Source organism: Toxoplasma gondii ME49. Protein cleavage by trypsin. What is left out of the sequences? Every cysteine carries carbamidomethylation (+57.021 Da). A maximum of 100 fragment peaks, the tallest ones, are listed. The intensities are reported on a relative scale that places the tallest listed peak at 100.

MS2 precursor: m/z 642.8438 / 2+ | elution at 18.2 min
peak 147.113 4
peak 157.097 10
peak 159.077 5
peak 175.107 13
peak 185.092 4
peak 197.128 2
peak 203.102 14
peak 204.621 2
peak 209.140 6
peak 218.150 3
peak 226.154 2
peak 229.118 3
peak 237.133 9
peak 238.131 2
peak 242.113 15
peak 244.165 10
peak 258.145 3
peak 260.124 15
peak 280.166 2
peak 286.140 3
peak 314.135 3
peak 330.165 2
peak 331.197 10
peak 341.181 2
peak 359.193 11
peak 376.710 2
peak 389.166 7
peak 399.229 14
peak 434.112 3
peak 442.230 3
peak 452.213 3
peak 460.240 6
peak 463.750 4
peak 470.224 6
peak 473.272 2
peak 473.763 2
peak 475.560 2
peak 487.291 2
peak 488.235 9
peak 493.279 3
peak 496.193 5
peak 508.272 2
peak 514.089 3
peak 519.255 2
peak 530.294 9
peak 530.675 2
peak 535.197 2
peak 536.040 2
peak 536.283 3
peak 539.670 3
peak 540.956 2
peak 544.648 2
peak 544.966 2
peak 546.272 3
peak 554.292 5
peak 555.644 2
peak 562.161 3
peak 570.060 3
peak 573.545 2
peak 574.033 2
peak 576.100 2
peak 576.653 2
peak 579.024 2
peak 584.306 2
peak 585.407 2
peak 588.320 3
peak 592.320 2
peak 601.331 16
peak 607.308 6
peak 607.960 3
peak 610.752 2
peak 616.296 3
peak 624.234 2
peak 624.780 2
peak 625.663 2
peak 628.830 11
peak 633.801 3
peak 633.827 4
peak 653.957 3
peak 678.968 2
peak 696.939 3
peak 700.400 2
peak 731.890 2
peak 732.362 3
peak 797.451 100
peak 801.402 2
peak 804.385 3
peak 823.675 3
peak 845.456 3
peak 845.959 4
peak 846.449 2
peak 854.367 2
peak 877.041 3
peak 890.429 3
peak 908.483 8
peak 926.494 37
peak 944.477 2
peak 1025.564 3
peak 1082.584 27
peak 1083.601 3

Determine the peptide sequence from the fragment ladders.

The precursor at m/z 642.8438 with charge 2+ has a neutral mass of 1283.673 Da.

y series | from C-terminus | start H2O + H+ (19.018):
y1 147.113: +128.095 = K
y2 244.165: +97.052 = P
y4 473.272: +229.107 = possibly Q + T (order not shown)
y5 530.294: +57.022 = G
y6 601.331: +71.037 = A
y7 700.400: +99.069 = V
y8 797.451: +97.051 = P
y9 926.494: +129.043 = E
y10 1025.564: +99.070 = V
y11 1082.584: +57.020 = G
MH+ minus the last y ion: 202.10 = possibly A + M, or T + T (order not shown)

b series | from N-terminus | start H+ (1.007):
b2 203.102: +202.095 = possibly A + M, or T + T (order not shown)
b3 260.124: +57.022 = G
b4 359.193: +99.069 = V
b5 488.235: +129.042 = E

Result: [202.095]GVEPVAG[229.107]PK, incomplete where a mass is shown.

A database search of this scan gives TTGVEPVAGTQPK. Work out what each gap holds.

202.095 = TT (calculated 202.095)
229.107 = TQ (calculated 229.106)
The peptide's calculated mass is 1283.672 Da.

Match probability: 0.99
Explained peaks: {"y(1)": 147.11, "int. GV": 157.10, "int. TG": 159.08, "a(2)": 175.11, "b(2)-H2O": 185.09, "int. PV": 197.13, "b(2)": 203.10, "y(2)-H2O": 226.15, "int. VE": 229.12, "b(3)-H2O": 242.11, "y(2)": 244.17, "int. TGV": 258.15, "b(3)": 260.12, "int. GVE": 286.14, "a(4)": 331.20, "b(4)-H2O": 341.18, "b(4)": 359.19, "y(8)^2": 399.23, "a(5)": 460.24, "y(9)^2": 463.75, "b(5)-H2O": 470.22, "y(4)": 473.27, "b(5)": 488.24, "y(5)": 530.29, "int. PVAGTQ": 554.29, "y(6)-NH3": 584.31, "y(12)^2": 592.32, "y(6)": 601.33, "y(7)": 700.40, "y(8)": 797.45, "y(9)-H2O": 908.48, "y(9)": 926.49, "y(10)": 1025.56, "y(11)": 1082.58}